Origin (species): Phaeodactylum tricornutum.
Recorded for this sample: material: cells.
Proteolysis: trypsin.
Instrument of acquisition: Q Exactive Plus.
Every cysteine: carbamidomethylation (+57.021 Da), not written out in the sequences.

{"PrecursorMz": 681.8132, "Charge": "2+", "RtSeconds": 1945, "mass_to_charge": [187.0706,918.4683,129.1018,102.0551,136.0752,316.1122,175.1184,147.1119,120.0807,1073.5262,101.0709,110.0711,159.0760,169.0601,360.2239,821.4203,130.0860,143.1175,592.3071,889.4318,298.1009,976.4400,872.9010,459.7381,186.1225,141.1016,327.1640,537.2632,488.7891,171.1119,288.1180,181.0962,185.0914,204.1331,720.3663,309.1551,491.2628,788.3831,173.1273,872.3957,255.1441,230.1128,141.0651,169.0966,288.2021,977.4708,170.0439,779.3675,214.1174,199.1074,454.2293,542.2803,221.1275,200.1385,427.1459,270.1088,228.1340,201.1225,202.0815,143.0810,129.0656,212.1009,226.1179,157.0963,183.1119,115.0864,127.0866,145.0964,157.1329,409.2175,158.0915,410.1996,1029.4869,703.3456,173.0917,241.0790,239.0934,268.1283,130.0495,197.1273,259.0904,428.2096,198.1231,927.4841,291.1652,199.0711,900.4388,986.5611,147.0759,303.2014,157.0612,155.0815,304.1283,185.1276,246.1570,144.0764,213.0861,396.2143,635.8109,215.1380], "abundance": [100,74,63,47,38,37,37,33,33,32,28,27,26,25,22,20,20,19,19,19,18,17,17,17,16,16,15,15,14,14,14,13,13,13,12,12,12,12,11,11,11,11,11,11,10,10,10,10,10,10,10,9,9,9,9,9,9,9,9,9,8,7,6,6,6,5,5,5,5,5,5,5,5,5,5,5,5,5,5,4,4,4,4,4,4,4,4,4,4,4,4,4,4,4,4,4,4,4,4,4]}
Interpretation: (ac)-SGEEPTQTMGGVK
Assignment confidence: very high
Could also be: none found
Theoretical neutral mass: 1361.6133 Da; Precursor error: -1.1 ppm; Bond coverage: 11 of 12; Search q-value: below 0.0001; Taxon: Phaeodactylum tricornutum; Neutral mass: 1361.612 Da; Stretches of unproven order: G11-V12
Peak labels:
- y1, 147.1119
- y3, 303.2014
- y4, 360.2239
- y5, 491.2628
- y6, 592.3071
- y7, 720.3663
- y8, 821.4203
- y9, 918.4683
- y9(2+), 459.7381
- b1, 130.0495
- b2, 187.0706
- b3, 316.1122
- y1-18, 129.1018
- y1-17, 130.0860
- y7-17, 703.3456
- b2-18, 169.0601
- b3-18, 298.1009
- b4-18, 427.1459
- a1, 102.0551
- a2, 159.0760
- a3, 288.1180
- internal GGV, 214.1174
- internal PTQ-18, 309.1551
- internal PTQ, 327.1640
- internal PTQT, 428.2096
- immonium Q, 101.0709